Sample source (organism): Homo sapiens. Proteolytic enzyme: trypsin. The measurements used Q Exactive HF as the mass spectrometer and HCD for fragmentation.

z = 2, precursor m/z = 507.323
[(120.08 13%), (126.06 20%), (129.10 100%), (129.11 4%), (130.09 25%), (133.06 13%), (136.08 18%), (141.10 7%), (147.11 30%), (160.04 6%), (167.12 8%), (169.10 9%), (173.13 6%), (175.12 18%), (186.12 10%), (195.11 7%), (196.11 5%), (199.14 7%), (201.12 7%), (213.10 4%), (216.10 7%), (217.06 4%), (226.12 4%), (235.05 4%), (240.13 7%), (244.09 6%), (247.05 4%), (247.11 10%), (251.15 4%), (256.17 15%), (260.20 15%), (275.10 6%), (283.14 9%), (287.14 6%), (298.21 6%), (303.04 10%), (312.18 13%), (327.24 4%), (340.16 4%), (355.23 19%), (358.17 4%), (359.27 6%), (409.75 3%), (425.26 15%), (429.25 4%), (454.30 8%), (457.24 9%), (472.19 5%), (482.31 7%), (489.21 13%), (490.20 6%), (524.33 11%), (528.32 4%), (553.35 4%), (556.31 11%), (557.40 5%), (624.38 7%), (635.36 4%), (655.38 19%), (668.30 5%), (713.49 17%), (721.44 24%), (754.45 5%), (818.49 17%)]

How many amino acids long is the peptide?
It contains 10 residues.

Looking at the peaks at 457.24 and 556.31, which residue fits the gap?
Spacing 99.07 -> valine (V), residue mass 99.07.

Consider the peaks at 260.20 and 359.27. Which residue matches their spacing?
Measured gap 99.07 versus residue mass 99.07: a match to valine (V).

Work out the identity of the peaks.
147.11 is y1, 260.20 is y2, 359.27 is y3, 557.40 is y5, 713.49 is y7, 358.17 is b4, 457.24 is b5, 556.31 is b6, 655.38 is b7, 754.45 is b8, 129.10 is y1-18, 130.09 is y1-17, 283.14 is b3-18, 340.16 is b4-18, 425.26 is b9-18^2, 429.25 is a5, 528.32 is a6, 256.17 is internal-GVV, 298.21 is internal-VVV, 355.23 is internal-GVVV

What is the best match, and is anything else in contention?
{"DGKGVVVVIK": "99%"}

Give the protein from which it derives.
Large ribosomal subunit protein eL28 (RPL28, P46779), residues 56 to 65.

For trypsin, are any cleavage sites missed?
Total missed: 1 (after K3).

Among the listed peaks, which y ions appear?
y1, y2, y3, y5 and y7.